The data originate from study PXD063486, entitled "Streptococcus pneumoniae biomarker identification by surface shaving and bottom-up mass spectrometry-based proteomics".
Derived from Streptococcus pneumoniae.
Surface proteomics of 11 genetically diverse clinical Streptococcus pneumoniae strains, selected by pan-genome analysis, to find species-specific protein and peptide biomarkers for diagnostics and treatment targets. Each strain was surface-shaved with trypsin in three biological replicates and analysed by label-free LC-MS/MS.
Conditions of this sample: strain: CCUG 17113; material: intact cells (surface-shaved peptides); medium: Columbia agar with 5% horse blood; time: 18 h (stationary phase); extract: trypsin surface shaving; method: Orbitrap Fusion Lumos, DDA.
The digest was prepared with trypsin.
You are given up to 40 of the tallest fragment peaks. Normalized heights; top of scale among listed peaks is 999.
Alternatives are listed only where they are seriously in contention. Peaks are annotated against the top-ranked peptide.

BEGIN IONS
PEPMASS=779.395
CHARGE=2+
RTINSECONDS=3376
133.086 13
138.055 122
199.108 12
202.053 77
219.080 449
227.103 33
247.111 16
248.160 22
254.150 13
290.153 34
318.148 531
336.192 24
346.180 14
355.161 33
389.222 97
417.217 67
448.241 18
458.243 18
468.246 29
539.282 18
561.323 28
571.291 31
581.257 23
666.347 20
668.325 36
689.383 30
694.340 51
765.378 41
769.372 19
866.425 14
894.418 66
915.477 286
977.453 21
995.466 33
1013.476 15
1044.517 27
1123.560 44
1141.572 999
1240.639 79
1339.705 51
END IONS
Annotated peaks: {"y2": 248.160, "y4": 448.241, "y5": 561.323, "y6": 689.383, "y8": 915.477, "y8 2+": 458.243, "y9": 1044.517, "y10": 1141.572, "y10 2+": 571.291, "y11": 1240.639, "y12": 1339.705, "b2": 219.080, "b3": 318.148, "b4": 417.217, "y10-H2O": 1123.560, "b3-CH4SO": 254.150, "a3": 290.153, "a4": 389.222, "internal-PE-CO": 199.108, "internal-PE": 227.103, "internal-M(ox)V": 247.111, "internal-M(ox)VV": 346.180, "internal-PEQ": 355.161, "internal-PEQL": 468.246, "internal-PEQLA": 539.282, "internal-PEPEQ": 581.257, "internal-PEQLAE": 668.325, "internal-PEPEQL": 694.340}
Possible identities:
#1 AM(ox)VVPEPEQLAETK, probability 0.99
Share of listed intensity explained: 87%
Bonds covered: 9 of 13
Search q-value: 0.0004
Neutral mass: 1556.775 Da
Order not fixed by the main ion series: A1-M2, P7-E8, A11-E12, T13-K14